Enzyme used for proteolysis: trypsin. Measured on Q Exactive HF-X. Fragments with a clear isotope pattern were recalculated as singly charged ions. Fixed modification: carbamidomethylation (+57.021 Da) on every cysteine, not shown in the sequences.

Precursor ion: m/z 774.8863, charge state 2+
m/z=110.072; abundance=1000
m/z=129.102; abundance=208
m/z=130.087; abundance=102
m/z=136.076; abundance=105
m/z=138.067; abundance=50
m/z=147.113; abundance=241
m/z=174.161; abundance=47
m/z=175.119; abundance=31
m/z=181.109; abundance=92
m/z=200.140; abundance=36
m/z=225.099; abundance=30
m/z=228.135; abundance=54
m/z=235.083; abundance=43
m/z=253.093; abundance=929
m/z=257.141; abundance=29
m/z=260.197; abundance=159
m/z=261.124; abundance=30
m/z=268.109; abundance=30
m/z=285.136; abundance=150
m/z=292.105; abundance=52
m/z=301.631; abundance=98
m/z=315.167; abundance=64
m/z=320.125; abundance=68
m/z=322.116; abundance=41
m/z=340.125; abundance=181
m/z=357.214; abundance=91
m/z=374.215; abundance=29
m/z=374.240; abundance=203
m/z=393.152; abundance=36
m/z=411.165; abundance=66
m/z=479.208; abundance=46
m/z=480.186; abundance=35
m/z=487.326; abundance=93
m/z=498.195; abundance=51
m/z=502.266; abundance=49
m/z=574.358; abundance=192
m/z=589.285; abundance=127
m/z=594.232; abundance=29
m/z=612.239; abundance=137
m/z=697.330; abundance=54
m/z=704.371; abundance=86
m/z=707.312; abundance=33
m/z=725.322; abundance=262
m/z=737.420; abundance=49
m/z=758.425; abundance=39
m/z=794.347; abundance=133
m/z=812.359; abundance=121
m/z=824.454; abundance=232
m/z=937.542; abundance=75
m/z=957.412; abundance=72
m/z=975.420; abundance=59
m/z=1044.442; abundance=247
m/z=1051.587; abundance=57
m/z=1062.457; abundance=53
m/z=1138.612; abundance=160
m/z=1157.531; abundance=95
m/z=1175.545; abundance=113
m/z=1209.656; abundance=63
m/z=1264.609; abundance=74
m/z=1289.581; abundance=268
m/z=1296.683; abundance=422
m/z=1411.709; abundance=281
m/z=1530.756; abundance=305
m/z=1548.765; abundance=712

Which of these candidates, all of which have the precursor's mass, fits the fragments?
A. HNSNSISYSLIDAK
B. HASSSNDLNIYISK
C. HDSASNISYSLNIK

Choose C, HDSASNISYSLNIK. Count of matched b and y ions: 2 for A, 4 for B and 24 for C.

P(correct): 99%
Peak annotations:
110.072 → immonium H
129.102 → y1-18
130.087 → y1-17
136.076 → immonium Y
147.113 → y1
200.140 → internal NI-28
225.099 → a2
228.135 → internal NI
235.083 → b2-18
253.093 → b2
260.197 → y2
315.167 → internal SNI
322.116 → b3-18
340.125 → b3
357.214 → y3-17
374.240 → y3
393.152 → b4-18
411.165 → b4
479.208 → b9-18(2+)
480.186 → b5-18
487.326 → y4
498.195 → b5
574.358 → y5
594.232 → b6-18
612.239 → b6
697.330 → a7
707.312 → b7-18
725.322 → b7
737.420 → y6
794.347 → b8-18
812.359 → b8
824.454 → y7
937.542 → y8
957.412 → b9-18
975.420 → b9
1044.442 → b10-18
1051.587 → y9
1062.457 → b10
1138.612 → y10
1157.531 → b11-18
1175.545 → b11
1209.656 → y11
1289.581 → b12
1296.683 → y12
1411.709 → y13
1548.765 → precursor